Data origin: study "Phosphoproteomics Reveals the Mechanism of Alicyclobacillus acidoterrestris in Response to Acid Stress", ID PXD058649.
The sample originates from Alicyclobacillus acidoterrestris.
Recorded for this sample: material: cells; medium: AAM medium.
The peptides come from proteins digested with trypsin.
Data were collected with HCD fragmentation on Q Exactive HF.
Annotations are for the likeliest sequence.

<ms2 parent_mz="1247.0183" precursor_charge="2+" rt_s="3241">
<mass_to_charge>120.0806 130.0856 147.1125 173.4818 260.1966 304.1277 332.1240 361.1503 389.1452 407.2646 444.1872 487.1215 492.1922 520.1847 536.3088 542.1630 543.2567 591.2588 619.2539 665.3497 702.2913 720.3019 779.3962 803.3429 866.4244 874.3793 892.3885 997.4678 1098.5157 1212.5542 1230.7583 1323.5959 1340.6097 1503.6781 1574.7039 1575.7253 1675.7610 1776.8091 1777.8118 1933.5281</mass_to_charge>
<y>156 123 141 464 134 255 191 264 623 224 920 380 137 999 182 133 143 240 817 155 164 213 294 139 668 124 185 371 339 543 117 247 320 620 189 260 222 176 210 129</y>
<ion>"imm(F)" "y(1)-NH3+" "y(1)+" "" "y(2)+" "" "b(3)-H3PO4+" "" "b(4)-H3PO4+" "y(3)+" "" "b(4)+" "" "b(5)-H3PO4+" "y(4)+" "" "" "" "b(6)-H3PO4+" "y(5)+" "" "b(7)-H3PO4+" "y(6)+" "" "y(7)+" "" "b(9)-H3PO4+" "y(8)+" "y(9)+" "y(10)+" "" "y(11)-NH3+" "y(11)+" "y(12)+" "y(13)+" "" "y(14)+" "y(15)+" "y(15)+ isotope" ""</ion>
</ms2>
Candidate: DS(ph)FGMVTTAYQNTMSNEEFLK (99%)
Modifications: phosphorylation on S2
Monoisotopic mass: 2492.0277 Da
Share of listed intensity explained: 71%
Backbone bonds with an ion: 16 of 20
Organism: Alicyclobacillus acidoterrestris
Measured neutral mass: 2492.022 Da